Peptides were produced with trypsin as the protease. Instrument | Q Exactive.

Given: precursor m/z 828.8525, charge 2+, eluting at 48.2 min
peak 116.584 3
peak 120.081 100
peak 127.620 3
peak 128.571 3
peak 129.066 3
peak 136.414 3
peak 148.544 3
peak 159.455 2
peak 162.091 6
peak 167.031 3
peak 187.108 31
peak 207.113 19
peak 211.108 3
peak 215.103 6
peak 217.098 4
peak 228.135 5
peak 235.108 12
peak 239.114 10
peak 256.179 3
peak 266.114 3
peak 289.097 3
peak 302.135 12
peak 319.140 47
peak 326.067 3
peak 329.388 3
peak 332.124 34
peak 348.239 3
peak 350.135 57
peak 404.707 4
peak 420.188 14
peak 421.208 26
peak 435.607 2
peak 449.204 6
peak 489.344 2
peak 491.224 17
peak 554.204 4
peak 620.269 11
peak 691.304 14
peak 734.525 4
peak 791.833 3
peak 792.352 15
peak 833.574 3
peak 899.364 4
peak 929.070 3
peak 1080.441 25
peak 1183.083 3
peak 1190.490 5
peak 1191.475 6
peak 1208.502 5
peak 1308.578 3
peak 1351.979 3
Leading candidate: FSDVQC[Carbamidomethyl]QTAEATHY [99%]
Calculated mass: 1655.6886 Da
Precursor error: +1.1 ppm
Intensity explained: 85%
Cleavages seen: 10 of 13
Peaks accounted for: imm. F 120.08 | int. DV-CO 187.11 | a2 207.11 | int. DV 215.10 | b2-H2O 217.10 | int. VQ 228.14 | b2 235.11 | int. TH 239.11 | int. QC[Carbamidomethyl] 289.10 | int. SDV 302.14 | y2 319.14 | b3-H2O 332.12 | b3 350.14 | y3 420.19 | a4 421.21 | b4 449.20 | y4 491.22 | y5 620.27 | y6 691.30 | y7 792.35 | y9 1080.44 | y10-H2O 1190.49 | y10-NH3 1191.48 | y10 1208.50